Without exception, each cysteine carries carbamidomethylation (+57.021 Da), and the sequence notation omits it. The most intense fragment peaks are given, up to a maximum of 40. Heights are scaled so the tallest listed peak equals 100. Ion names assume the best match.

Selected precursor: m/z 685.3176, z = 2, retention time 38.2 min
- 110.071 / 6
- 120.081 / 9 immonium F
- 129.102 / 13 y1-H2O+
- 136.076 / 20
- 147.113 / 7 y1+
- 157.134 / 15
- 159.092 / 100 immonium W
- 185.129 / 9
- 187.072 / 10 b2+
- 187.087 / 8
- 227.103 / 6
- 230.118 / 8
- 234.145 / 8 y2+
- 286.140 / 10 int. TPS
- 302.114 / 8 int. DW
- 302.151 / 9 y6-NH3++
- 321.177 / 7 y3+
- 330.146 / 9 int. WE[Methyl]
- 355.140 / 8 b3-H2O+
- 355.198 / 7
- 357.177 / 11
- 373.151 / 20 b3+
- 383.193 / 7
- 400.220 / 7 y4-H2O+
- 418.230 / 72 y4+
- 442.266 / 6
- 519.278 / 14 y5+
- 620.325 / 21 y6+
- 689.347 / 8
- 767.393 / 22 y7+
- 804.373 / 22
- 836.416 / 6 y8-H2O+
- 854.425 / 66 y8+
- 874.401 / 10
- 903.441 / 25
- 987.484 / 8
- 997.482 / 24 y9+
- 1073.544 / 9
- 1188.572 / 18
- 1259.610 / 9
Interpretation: ADWE[Methyl]SFTTPSSK, strong, 90%
Monoisotopic mass: 1368.6198 Da | Precursor error: +0.6 ppm | Matched intensity: 68% | Bond coverage: 10 of 11 | Precursor neutral mass: 1368.621 Da | Order not fixed by the main ion series: A1-D2

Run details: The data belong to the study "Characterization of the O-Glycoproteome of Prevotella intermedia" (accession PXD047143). Sample organism: Prevotella intermedia ATCC 25611 = DSM 20706. Experimental condition: strain: ATCC 25611. Protein digestion was performed with trypsin. Mass spectrometer: Orbitrap Fusion Lumos.